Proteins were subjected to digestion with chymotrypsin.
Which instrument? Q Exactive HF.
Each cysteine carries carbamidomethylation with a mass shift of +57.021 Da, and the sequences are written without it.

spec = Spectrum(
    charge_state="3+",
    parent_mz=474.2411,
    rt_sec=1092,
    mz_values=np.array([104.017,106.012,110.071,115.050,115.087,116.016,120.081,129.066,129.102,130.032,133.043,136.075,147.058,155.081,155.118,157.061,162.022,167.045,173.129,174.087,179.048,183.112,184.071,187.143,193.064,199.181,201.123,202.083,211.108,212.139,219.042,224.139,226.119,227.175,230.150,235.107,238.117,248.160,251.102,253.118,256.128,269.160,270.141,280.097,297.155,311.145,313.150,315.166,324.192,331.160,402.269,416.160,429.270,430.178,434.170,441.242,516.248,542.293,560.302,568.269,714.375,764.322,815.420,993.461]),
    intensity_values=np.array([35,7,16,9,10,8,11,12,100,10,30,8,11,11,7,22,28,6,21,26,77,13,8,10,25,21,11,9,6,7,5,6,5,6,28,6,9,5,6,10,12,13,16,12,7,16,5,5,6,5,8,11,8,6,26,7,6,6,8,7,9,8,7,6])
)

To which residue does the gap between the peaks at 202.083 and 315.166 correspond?
gap=113.083; residue=leucine or isoleucine (L/I); residue mass=113.084

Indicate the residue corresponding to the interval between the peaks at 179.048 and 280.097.
It works out to 101.049, which fits threonine (T) (residue mass 101.048).

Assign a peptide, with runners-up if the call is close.
  NSLITKSKDPGTC	99%

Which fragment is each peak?
179.048 [y(1)]; 280.097 [y(2)]; 434.170 [y(4)]; 764.322 [y(7)]; 993.461 [y(9)]; 202.083 [b(2)]; 315.166 [b(3)]; 416.160 [y(4)-H2O]; 184.071 [b(2)-H2O]; 297.155 [b(3)-H2O]; 174.087 [a(2)]; 238.117 [int. PGT-H2O]; 256.128 [int. PGT]; 313.150 [int. SKD-H2O]; 331.160 [int. SKD]; 133.043 [imm(C(cam))]